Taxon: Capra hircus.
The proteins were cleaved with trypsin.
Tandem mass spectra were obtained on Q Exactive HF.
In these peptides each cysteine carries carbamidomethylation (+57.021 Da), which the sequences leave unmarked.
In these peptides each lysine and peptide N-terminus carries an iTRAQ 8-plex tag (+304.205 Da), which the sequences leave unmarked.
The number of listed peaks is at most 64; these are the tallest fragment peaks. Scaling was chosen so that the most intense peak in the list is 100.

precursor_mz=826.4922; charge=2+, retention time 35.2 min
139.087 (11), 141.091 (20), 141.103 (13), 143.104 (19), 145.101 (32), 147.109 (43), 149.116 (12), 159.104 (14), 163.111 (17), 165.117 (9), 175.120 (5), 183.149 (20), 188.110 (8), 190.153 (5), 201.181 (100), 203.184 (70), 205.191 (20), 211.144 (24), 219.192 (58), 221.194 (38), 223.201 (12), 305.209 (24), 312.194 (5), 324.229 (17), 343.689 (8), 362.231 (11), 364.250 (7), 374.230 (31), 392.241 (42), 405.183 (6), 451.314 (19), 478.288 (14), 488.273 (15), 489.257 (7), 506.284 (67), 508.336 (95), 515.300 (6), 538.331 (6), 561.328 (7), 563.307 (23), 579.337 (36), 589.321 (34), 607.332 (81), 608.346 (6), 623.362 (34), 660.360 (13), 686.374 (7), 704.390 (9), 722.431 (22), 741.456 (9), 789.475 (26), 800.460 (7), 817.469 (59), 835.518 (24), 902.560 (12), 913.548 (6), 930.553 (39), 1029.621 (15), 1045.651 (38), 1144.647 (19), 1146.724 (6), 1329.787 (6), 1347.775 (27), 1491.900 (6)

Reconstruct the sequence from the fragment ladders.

The precursor sits at m/z 826.4922 with charge 2+, so the neutral mass is 1650.970 Da.

Stepping through the y ions from the C-terminus, beginning from water plus a proton (19.018):
y1 451.314: +432.296 = K(+304.21)
y2 508.336: +57.022 = G
y3 623.362: +115.026 = D
y4 722.431: +99.069 = V
y5 835.518: +113.087 = L/I
y7 1045.651: +210.133 = a mass that would fit L/I + P
Remaining mass between the last y ion and MH+: 606.33 = unidentified residues

The b ions, taken from the N-terminus, build up from a proton (1.007):
b1 392.241: +391.234 = S with the terminal +304.21
b2 506.284: +114.043 = N
b3 607.332: +101.048 = T
b4 704.390: +97.058 = P
b5 817.469: +113.079 = L/I
b6 930.553: +113.084 = L/I
b7 1029.621: +99.068 = V
b8 1144.647: +115.026 = D
MH+ less water exceeds the last b ion by 489.32, corresponding to a mass that would fit G + K(+304.21)

Sequence matched: SNTPILVDGK (theoretical mass 1650.977 Da). The masses do not tell L from I, so that choice is not read from the ladders.

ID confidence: 0.99
Peak annotations: 451.314: y1; 508.336: y2; 623.362: y3; 722.431: y4; 835.518: y5; 1045.651: y7; 392.241: b1; 506.284: b2; 607.332: b3; 704.390: b4; 817.469: b5; 930.553: b6; 1029.621: b7; 1144.647: b8; 488.273: b2-H2O; 489.257: b2-NH3; 589.321: b3-H2O; 686.374: b4-H2O; 364.250: a1; 478.288: a2; 579.337: a3; 789.475: a5; 902.560: a6; 183.149: PI-CO internal; 211.144: PI internal; 324.229: PIL internal; 305.209: tag ion